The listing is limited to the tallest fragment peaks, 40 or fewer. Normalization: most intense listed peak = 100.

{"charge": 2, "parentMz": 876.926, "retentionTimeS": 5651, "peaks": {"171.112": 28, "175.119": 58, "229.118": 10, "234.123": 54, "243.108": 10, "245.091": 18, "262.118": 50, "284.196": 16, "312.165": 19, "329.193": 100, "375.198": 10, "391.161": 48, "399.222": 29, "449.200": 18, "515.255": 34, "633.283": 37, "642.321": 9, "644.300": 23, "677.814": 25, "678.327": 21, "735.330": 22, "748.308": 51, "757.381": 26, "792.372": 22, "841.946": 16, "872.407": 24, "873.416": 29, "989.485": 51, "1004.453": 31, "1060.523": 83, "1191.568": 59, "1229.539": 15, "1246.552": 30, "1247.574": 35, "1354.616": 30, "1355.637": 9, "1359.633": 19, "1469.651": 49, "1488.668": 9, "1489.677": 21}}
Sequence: GLIDYMALKDEEAER [confident, 99%]
Modifications: none | Formula: C75H121N19O27S | Matched intensity: 45% | Bonds covered: 10 of 14 | From protein: Iron-sulfur-binding protein, RdxA/RdxB/FixG family (SPO3522, Q5LMP1) | Species: Ruegeria pomeroyi | Observed mass: 1751.837 Da | Order taken from the database: G1-L2, L8-K9, A13-E14
Assignments: b2 (171.11), y1 (175.12), internal-ID (229.12), b3 (284.20), y3 (375.20), b4 (399.22), y5 (633.28), y11^2+ (677.81), y12^2+ (735.33), y6 (748.31), y8 (989.49), y9 (1060.52), y10 (1191.57), y11 (1354.62), y12 (1469.65)

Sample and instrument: Organisms in this study: Alteromonas macleodii and Ruegeria pomeroyi DSS-3. Sample conditions: strain: DSS-3; material: cells; medium: acetate. The proteins had been digested by trypsin. Tandem mass spectra were obtained on Orbitrap Fusion.